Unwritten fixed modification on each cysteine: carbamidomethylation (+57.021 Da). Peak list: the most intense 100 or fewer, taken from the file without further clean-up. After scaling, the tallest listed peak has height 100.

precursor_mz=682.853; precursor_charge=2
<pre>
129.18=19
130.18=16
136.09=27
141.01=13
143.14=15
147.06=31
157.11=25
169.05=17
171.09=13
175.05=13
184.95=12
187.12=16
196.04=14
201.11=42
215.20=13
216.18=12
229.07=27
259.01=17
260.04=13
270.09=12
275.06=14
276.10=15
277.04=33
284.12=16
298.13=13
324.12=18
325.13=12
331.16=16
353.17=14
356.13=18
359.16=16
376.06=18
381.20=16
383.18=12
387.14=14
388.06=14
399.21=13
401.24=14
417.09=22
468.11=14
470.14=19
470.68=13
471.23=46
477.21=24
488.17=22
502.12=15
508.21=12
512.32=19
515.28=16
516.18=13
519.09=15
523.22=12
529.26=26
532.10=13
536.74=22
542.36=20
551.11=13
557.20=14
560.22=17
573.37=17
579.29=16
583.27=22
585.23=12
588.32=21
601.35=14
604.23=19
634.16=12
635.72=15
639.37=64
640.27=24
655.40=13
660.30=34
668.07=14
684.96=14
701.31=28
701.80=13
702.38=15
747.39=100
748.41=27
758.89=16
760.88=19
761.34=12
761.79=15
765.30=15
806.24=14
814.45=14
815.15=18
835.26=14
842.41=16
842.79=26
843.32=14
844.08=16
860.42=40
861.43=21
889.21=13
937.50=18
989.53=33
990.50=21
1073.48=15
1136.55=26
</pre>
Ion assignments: y1 +K at 147.06; y3 +AI at 331.16; y5 +IE at 573.37; y6 +S at 660.30; y7 +S at 747.39; y8 +L at 860.42; y9 +E at 989.53; y10 +M(ox) at 1136.55; b2 +VE at 229.07; b3 +M(ox) at 376.06; y8-H2O at 842.41; a2 at 201.11; y7 isotope at 748.41; y8 isotope at 861.43; y9 isotope at 990.50
Proposed sequence: VEM(ox)ELSSIEAIK
ID confidence: near certain, 99%
Mods: oxidation on M3 | Molecular formula: C58H101N13O22S | Matched intensity: 24% | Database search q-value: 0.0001 | Order taken from the database: V1-E2, I8-E9, A10-I11

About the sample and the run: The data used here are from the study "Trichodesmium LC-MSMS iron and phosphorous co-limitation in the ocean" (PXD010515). Sample origin: Trichodesmium erythraeum IMS101. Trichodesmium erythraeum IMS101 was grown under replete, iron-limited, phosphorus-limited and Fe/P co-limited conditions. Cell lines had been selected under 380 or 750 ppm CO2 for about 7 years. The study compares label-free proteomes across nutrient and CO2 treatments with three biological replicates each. Sample details: strain: IMS101. Proteolysis: trypsin. The spectra were recorded on Orbitrap Fusion. Fragment masses are of low resolution, good to about 0.5 m/z.